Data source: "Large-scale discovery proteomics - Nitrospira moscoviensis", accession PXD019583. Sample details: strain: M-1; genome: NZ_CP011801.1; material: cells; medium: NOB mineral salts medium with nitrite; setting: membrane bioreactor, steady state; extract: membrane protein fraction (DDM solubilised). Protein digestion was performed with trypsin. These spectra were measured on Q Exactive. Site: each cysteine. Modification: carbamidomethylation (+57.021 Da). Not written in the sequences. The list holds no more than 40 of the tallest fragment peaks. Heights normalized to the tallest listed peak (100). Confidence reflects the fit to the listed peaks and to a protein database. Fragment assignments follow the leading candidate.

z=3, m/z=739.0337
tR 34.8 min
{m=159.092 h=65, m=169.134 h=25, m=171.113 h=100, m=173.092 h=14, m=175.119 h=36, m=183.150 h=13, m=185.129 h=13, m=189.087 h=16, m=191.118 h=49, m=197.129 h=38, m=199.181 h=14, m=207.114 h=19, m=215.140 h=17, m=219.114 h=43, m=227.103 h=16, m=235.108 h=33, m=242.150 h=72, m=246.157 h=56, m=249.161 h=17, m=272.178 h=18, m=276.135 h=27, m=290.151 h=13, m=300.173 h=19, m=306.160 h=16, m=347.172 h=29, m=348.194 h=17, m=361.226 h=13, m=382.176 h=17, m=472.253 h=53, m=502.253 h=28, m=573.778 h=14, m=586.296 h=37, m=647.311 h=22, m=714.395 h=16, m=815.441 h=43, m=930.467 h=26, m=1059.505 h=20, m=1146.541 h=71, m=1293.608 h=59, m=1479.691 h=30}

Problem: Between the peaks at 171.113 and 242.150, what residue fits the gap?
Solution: Observed 71.037, residue mass 71.037, matched to alanine (A).

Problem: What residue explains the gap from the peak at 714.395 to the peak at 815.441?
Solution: For a gap of 101.046, the match is threonine (T), with residue mass 101.048.

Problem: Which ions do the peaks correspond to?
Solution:
171.113 → b2
242.150 → b3
1146.541 → y10
159.092 → immonium W
1293.608 → y11
246.157 → y2
472.253 → y4
191.118 → int. AF-CO
219.114 → int. AF
815.441 → y7
586.296 → y5
175.119 → y1
235.108 → int. AY
1479.691 → y12
347.172 → int. GAFA
276.135 → int. GAF
930.467 → y8
647.311 → y11++
1059.505 → y9
207.114 → int. AY-CO
300.173 → int. LW
272.178 → int. LW-CO
382.176 → int. FAY
348.194 → int. AYL
714.395 → y6
227.103 → int. PE
573.778 → y10++
290.151 → int. AFA

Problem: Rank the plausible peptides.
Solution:
1) LGAFAYLWFSEDTKNPEAR (confident)

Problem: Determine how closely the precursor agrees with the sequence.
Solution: The calculated value is m/z 739.0321, and the resulting error is +2.1 ppm.

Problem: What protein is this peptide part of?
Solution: Putative Oligoendopeptidase F (NITMOv2_3603, A0A0K2GGB6), residues 84 to 102.